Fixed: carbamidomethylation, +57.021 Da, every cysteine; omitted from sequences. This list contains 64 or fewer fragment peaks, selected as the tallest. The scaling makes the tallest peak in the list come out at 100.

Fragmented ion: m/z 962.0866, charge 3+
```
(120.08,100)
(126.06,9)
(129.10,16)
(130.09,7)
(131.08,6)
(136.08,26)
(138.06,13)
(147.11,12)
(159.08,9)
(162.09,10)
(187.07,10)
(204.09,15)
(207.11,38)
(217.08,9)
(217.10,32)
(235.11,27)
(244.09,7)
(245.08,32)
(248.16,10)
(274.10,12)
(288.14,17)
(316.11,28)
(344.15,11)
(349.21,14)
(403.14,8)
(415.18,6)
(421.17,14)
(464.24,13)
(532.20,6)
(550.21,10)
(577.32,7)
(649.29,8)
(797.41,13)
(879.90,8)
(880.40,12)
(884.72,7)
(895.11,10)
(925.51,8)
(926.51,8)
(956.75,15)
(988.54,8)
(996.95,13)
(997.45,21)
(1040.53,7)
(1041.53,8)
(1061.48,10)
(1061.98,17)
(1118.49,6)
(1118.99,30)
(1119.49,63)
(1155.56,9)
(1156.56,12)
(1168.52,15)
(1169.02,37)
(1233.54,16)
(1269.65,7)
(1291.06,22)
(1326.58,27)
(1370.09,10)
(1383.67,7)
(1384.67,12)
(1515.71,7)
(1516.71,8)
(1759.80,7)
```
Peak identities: 147.11 (y1 +K) | 248.16 (y2 +T) | 349.21 (y3 +T) | 464.24 (y4 +D) | 577.32 (y5 +I) | 797.41 (y7 +GY) | 925.51 (y8 +K) | 1040.53 (y9 +D) | 1155.56 (y10 +D) | 1383.67 (y12 +DI) | 1118.49 (y19++) | 235.11 (b2 +FS) | 421.17 (b4 +AD) | 550.21 (b5 +E) | 649.29 (b6 +V) | 129.10 (y1-H2O) | 130.09 (y1-NH3) | 217.10 (b2-H2O) | 288.14 (b3-H2O) | 532.20 (b5-H2O) | 207.11 (a2) | 274.10 (internal SAD) | 316.11 (internal ADE) | 344.15 (internal DEV) | 403.14 (internal SADE) | 415.18 (internal ADEV) | 120.08 (Imm-F) | 136.08 (Imm-Y) | 926.51 (y8 M+1) | 1041.53 (y9 M+1) | 1156.56 (y10 M+1) | 1384.67 (y12 M+1)
Peptide candidates:
- FSADEVDEAYDQMDIDDKGYIDTTK - 99%
PTMs: none | Formula: C123H182N28O50S | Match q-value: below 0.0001 | Order not fixed by the main ion series: F1-S2, A3-D4, D7-M13, D14-I15, G19-Y20

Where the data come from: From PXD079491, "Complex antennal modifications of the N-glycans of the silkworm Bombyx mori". Sample from Bombyx mori. Protease: trypsin. Instrument: Q Exactive HF; fragmentation: HCD.